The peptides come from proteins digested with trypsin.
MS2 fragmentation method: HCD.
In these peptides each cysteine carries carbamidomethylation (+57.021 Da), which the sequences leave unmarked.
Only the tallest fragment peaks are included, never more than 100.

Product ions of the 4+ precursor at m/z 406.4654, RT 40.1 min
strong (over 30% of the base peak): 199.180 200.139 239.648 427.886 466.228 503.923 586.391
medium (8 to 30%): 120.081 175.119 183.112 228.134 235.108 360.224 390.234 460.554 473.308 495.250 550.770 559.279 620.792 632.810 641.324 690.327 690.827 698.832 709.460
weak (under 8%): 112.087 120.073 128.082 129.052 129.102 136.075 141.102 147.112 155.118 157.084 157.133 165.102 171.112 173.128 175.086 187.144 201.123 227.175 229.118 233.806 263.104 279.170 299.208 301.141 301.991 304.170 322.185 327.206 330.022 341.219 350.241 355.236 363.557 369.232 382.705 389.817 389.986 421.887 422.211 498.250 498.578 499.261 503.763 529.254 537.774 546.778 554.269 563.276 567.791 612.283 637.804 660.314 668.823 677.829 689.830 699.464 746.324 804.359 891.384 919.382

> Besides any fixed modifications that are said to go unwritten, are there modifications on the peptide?
No.

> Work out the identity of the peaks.
175.119 → y1 +R
239.648 → y3++ +FR
304.170 → y4++ +E
503.763 → y7++ +NRE
567.791 → y8++ +Q
641.324 → y9++ +F
427.886 → y9+++
698.832 → y10++ +D
466.228 → y10+++
503.923 → y11+++ +L
227.175 → b2 +LL
495.250 → y7-NH3++
559.279 → y8-NH3++
632.810 → y9-NH3++
689.830 → y10-H2O++
690.327 → y10-NH3++
637.804 → b10-H2O++
199.180 → a2
201.123 → int(LD-CO)
229.118 → int(LD)
235.108 → int(DF-CO)
263.104 → int(DF)
112.087 → R-NH3 immonium
120.081 → F immonium
690.827 → y10-NH3++ iso1

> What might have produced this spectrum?
LLDFQNREEFRR
Match confidence: 99%